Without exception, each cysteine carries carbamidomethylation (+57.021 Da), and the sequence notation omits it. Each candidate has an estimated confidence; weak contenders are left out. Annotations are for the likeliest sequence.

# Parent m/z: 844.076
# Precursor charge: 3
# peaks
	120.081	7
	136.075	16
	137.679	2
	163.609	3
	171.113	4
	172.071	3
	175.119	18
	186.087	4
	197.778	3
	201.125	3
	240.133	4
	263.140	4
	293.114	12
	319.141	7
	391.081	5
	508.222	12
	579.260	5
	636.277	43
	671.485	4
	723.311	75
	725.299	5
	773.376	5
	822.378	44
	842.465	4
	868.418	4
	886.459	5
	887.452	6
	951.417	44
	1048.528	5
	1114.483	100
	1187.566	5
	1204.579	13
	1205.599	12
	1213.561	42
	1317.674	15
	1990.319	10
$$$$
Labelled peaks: {"175.119": "y1 +R", "508.222": "y4 +SMD", "579.260": "y5 +A", "636.277": "y6 +G", "723.311": "y7 +S", "822.378": "y8 +V", "951.417": "y9 +E", "1114.483": "y10 +Y", "1213.561": "y11 +V", "171.113": "b2 +VA", "773.376": "b8", "886.459": "b9 +I", "1204.579": "b12 +FGN", "1317.674": "b13 +I", "240.133": "b3-H2O", "1187.566": "b12-NH3", "172.071": "internal GN", "263.140": "internal VY", "293.114": "internal YE", "319.141": "internal FGN", "120.081": "imm. F", "136.075": "imm. Y"}
Likeliest peptide: VASTEN(+0.98)GIIFGNIVYEVSGASMDR
Confidence in the match: strong, 90%
Modified residues: deamidation on N6; Formula: C109H172N28O39S; Calculated mass: 2529.2057 Da; Backbone bonds with an ion: 13 of 23; Order not fixed by the main ion series: V1-A2, S3-I8, F10-N12, S21-D23

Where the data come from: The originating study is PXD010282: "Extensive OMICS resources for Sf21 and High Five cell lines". Organisms in this study: Spodoptera frugiperda and Trichoplusia ni. The sample: strain: High Five; material: cells; extract: tryptic peptides, high pH reversed-phase prefractionated; method: MaxQuant Andromeda peak list, HCD FTMS. Protease: trypsin. The peak lists were processed by MaxQuant, which moves fragments of known charge to their 1+ m/z.